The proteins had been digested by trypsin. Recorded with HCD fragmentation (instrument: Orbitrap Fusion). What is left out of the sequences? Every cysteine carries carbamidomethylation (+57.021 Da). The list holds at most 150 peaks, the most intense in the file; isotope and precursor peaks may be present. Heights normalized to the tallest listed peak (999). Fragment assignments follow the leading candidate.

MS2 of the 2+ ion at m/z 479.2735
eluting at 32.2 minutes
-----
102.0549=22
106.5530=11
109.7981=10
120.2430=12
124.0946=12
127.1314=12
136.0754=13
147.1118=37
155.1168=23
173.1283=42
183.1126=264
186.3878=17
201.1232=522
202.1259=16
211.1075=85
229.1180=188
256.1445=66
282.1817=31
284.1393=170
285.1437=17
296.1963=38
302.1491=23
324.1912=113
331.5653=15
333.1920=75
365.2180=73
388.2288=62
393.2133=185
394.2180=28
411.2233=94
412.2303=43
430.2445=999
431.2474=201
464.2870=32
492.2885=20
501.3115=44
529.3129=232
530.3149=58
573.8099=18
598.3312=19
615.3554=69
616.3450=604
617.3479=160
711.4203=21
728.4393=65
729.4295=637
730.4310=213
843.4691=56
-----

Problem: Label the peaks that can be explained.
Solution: y1 +K (147.1118), y2 +W (333.1920), y3 +P (430.2445), y4 +V (529.3129), y5 +S (616.3450), y6 +L (729.4295), y6^2 (365.2180), b2 +EV (229.1180), y5-H2O (598.3312), y6-H2O (711.4203), b2-H2O (211.1075), b3-H2O (324.1912), b4-H2O (411.2233), a1 (102.0549), a2 (201.1232), int PW-CO (256.1445), int PW (284.1393), a2+i (202.1259), int PW+i (285.1437), b4-H2O+i (412.2303), y3+i (431.2474), y4+i (530.3149), y5+i (617.3479), y6+i (730.4310)

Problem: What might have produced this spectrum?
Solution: EVLSVPWK
Reliability: 99%
Likely also present: LDLNLGGVR [z=2] - y4 (388.2288), y5 (501.3115), y6 (615.3554), y7 (728.4393), y8 (843.4691)